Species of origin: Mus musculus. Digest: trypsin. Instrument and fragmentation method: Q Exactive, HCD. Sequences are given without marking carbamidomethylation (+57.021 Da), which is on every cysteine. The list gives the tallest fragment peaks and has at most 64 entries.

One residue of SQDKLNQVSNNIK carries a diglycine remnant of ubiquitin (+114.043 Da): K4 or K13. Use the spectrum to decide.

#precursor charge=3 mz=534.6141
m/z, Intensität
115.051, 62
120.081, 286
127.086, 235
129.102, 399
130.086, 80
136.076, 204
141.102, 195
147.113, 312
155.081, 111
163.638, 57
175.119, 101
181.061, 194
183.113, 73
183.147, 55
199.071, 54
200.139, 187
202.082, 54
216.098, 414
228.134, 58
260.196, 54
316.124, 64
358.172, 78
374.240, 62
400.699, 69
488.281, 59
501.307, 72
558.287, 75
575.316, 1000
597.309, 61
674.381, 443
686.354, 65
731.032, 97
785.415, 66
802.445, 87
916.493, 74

The modification sits at K4, so the peptide is SQDK[GG]LNQVSNNIK. A modification at K4 accounts for y1 at 147.113, y5 at 575.316 and y6 at 674.381, whereas one at K13 does not.

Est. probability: 0.99
Matched peaks: y1 147.113 | y2 260.196 | y3 374.240 | y4 488.281 | y5 575.316 | y6 674.381 | y7 802.445 | y8 916.493 | b2 216.098 | b5 686.354 | b6^2+ 400.699 | y1-H2O 129.102 | y1-NH3 130.086 | y5-NH3 558.287 | y7-NH3 785.415 | b2-NH3 199.071 | int. LN-CO 200.139 | int. SN 202.082 | int. LN 228.134 | int. SNN 316.124 | int. DK[GG] 358.172